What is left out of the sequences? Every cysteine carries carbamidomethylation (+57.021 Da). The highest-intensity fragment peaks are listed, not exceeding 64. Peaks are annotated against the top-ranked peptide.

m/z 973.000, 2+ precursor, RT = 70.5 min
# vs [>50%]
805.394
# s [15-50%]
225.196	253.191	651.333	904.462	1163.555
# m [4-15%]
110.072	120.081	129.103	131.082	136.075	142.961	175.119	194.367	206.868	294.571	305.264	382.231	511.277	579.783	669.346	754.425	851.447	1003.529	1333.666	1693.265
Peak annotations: y1 +R = 175.119, y8 = 805.394, y9 +V = 904.462, y10 +V = 1003.529, y11 +C = 1163.555, y13 +GI = 1333.666, b2 +(+26.02)-LL = 253.191, b3 +E = 382.231, b4 +E = 511.277, b6 +TG = 669.346, a2 = 225.196, imm F = 120.081
Peptide candidates: {"(+26.02)-LLEETGICVVPGSGFGQR": 0.90}
Modified residues: an acetaldehyde adduct on the N-terminus
Calculated monoisotopic mass: 1943.9775 Da
Bond coverage: 10 of 17
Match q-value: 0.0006
Precursor neutral mass: 1943.985 Da
Order taken from the database: L1-L2, P11-Q17

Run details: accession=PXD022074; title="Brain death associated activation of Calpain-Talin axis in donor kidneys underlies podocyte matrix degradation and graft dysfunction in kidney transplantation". The specimen is from Homo sapiens. Recorded for this sample: run type: fraction series; material: kidney cortex biopsy, pooled; fraction: gel slice 13. Proteolysis: trypsin. The experiment used Q Exactive HF as its mass spectrometer.